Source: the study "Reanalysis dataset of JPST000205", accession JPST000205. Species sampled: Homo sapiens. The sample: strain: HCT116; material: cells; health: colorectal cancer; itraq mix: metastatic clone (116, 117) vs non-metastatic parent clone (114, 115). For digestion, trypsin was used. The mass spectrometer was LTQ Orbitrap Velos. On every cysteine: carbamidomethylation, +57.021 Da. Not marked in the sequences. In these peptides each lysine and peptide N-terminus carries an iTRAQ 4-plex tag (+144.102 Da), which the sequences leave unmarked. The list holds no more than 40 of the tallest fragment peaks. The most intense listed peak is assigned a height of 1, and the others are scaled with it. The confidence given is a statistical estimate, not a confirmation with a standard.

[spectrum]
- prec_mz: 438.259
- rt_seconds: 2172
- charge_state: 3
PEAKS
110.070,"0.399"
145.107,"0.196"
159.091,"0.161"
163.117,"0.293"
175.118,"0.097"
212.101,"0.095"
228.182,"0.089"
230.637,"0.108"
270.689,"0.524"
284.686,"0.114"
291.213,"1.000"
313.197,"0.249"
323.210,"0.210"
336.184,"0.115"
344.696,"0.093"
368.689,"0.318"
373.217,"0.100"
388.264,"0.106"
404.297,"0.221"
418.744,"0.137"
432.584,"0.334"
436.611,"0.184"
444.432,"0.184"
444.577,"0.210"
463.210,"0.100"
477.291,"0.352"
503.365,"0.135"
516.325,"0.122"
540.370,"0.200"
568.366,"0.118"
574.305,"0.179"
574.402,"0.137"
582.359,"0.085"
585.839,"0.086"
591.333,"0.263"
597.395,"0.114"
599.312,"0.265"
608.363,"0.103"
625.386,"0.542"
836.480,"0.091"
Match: RGPLGPNWK (99%)
Formula: C55[13C]6H97N17[15N]2O13
Share of listed intensity explained: 54%
Backbone bonds with an ion: 5 of 8
Measured neutral mass: 1311.755 Da
Stretches of unproven order: R1-L4
Peaks accounted for: 145.107 = tag ion | 159.091 = immonium W | 212.101 = int(PN) | 230.637 = y(2)-NH3 2+ | 284.686 = b(4) 2+ | 291.213 = y(1) | 313.197 = b(5) 2+ | 336.184 = y(4)-NH3 2+ | 344.696 = y(4) 2+ | 418.744 = b(7) 2+ | 432.584 = p-NH3 3+ | 477.291 = y(2) | 540.370 = a(4) | 568.366 = b(4) | 574.305 = y(3)-NH3 | 591.333 = y(3) | 597.395 = a(5) | 608.363 = b(5)-NH3 | 625.386 = b(5) | 836.480 = b(7)